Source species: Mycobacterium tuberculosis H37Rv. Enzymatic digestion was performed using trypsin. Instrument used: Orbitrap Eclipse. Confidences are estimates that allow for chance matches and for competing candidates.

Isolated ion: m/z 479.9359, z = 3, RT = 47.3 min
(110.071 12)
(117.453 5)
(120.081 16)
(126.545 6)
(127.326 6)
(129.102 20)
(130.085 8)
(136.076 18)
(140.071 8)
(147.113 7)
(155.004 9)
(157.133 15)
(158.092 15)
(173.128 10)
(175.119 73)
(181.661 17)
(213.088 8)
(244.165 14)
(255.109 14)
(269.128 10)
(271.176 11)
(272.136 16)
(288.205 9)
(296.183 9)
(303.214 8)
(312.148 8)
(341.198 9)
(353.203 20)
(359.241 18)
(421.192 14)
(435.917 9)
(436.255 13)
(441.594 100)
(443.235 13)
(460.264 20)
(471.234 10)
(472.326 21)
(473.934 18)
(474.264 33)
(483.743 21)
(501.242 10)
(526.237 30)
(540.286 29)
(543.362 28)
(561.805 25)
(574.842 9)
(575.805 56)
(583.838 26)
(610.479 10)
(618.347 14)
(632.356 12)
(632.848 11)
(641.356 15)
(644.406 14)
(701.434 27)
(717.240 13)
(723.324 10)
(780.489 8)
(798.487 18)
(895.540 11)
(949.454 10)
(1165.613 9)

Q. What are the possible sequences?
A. DRDRPPGTAIALR - 0.99

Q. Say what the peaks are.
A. 175.119 = y1; 288.205 = y2; 359.241 = y3; 472.326 = y4; 543.362 = y5; 644.406 = y6; 701.434 = y7; 798.487 = y8; 895.540 = y9; 583.838 = y11^2+; 441.594 = y12^3+; 272.136 = b2; 483.743 = b9^2+; 540.286 = b10^2+; 575.805 = b11^2+; 158.092 = y1-NH3; 271.176 = y2-NH3; 255.109 = b2-NH3; 526.237 = b4-NH3; 312.148 = b5-NH3^2+; 949.454 = b9-NH3; 473.934 = precursor-H2O^3+; 474.264 = precursor-NH3^3+